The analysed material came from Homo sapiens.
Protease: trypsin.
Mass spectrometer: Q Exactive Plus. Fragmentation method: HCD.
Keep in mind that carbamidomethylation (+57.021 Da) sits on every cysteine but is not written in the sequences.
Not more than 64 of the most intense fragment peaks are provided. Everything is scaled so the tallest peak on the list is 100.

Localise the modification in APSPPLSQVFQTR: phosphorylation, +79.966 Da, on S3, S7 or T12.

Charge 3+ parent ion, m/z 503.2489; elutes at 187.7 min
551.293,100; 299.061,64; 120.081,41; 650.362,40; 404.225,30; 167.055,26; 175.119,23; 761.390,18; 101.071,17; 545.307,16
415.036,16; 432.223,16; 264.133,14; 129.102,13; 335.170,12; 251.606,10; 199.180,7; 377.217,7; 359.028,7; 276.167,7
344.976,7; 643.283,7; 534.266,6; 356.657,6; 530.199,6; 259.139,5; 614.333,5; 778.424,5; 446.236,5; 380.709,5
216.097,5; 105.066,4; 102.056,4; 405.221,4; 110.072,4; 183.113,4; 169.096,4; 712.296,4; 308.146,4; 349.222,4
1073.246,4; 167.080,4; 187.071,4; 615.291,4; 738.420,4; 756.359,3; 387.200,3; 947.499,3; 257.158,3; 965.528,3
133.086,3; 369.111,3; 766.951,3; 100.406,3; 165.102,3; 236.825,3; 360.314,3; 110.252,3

The modification is assigned to S3: APS(+79.97)PPLSQVFQTR. A fit to b5 at 530.199 and b6 at 643.283 is obtained with S3 and not with S7. Localization to S3 is in line with y2 at 276.167, y3 at 404.225 and y4 at 551.293; localization to T12 is not.

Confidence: 99%
Matched peaks:
- 175.119: y1
- 276.167: y2
- 404.225: y3
- 551.293: y4
- 650.362: y5
- 778.424: y6
- 169.096: b2
- 530.199: b5
- 643.283: b6
- 259.139: y2-NH3
- 387.200: y3-NH3
- 534.266: y4-NH3
- 761.390: y6-NH3
- 380.709: y6-H2O^2
- 335.170: b4-H3PO4
- 432.223: b5-H3PO4
- 545.307: b6-H3PO4
- 615.291: a6
- 216.097: internal SQ
- 101.071: Q immonium
- 120.081: F immonium